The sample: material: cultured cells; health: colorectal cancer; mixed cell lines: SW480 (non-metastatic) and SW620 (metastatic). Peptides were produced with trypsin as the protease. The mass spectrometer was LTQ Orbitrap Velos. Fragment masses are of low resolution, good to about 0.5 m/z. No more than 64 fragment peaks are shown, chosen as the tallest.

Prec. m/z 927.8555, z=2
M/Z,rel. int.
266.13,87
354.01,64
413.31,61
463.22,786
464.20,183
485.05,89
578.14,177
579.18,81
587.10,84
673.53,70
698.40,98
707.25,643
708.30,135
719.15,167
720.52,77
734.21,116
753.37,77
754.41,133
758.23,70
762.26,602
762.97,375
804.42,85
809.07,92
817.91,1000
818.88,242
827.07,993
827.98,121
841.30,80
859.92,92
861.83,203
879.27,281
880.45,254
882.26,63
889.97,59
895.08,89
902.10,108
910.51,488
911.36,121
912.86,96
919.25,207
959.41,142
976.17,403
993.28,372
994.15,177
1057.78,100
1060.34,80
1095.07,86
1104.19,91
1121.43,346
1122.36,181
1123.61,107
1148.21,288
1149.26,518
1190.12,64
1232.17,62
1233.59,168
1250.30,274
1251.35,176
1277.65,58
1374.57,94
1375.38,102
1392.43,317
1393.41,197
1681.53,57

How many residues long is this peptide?
Peptide length = 16 residues.

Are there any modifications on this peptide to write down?
Yes. Modification entry: carbamidomethylation on C14.

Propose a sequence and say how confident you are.
SDESGEEKNGDEDC[+57.0215]QR
Match confidence: 90%
Next best: none

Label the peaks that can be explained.
* 463.22 = y3
* 464.20 = y3 isotope
* 578.14 = y4
* 579.18 = y4 isotope
* 587.10 = b6-H2O
* 707.25 = y5
* 708.30 = y5 isotope
* 734.21 = b7
* 753.37 = y13-H2O++
* 762.26 = y13++
* 817.91 = y14-H2O++
* 827.07 = y14++
* 879.27 = y7
* 976.17 = b9
* 993.28 = y8
* 994.15 = y8 isotope
* 1121.43 = y9
* 1122.36 = y9 isotope
* 1148.21 = b11
* 1250.30 = y10
* 1251.35 = y10 isotope
* 1375.38 = b13-NH3
* 1392.43 = b13
* 1393.41 = b13 isotope

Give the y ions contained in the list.
y3, y4, y5, y7, y8, y9, y10, y13 and y14.

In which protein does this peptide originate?
La-related protein 1 (LARP1, Q6PKG0), residues 225 to 240.